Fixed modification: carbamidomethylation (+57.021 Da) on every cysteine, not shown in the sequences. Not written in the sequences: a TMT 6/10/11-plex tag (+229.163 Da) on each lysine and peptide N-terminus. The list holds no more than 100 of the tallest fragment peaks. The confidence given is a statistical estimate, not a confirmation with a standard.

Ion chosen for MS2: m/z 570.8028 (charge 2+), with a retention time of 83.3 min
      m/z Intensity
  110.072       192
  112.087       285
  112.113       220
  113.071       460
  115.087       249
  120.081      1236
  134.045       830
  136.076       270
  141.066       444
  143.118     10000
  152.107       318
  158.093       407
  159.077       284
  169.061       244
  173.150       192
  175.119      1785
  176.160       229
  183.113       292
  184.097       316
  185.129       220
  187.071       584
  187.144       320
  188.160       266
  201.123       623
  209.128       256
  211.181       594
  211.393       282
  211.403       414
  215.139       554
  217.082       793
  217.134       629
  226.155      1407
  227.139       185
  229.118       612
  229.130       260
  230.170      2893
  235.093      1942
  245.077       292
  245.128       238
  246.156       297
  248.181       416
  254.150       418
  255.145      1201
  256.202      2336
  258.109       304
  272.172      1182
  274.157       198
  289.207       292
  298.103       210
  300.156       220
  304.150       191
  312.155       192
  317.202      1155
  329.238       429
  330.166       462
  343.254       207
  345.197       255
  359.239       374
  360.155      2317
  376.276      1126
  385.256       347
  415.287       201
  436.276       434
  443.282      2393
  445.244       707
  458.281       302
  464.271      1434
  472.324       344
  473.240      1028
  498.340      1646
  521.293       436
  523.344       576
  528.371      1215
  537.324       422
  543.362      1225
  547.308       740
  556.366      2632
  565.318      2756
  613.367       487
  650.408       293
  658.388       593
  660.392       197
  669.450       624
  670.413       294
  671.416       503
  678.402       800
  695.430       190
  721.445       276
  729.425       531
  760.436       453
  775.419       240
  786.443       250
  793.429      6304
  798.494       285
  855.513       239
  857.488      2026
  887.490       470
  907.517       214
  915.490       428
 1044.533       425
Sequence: SFTLDLTD
Confidence in the match: almost certain, 99%
Modifications: only the fixed ones
Error: -0.2 ppm
Bonds covered: 7 of 7
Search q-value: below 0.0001
Neutral mass: 1139.591 Da
Order not fixed by the main ion series: none
Fragment annotation: 134.05 = y1, 235.09 = y2, 317.20 = b1, 464.27 = b2, 565.32 = b3, 678.40 = b4, 793.43 = b5, 217.08 = y2-H2O, 330.17 = y3-H2O, 547.31 = b3-H2O, 660.39 = b4-H2O, 775.42 = b5-H2O, 289.21 = a1, 436.28 = a2, 537.32 = a3, 650.41 = a4, 120.08 = F immonium, 230.17 = intact tag
Probable second peptide in the scan: VNLIEGEADALLAR, 3+, precursor 571.66. Ions: 175.12 = y1, 246.16 = y2, 359.24 = y3, 443.28 = b2, 472.32 = y4, 543.36 = y5, 556.37 = b3, 658.39 = y6, 669.45 = b4, 729.43 = y7, 798.49 = b5, 855.51 = b6, 915.49 = y9, 1044.53 = y10

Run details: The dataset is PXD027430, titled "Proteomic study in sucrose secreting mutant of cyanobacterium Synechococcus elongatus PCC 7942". Organism: Synechococcus elongatus PCC 7942 = FACHB-805. Proteins were subjected to digestion with trypsin. Acquisition instrument: Q Exactive HF.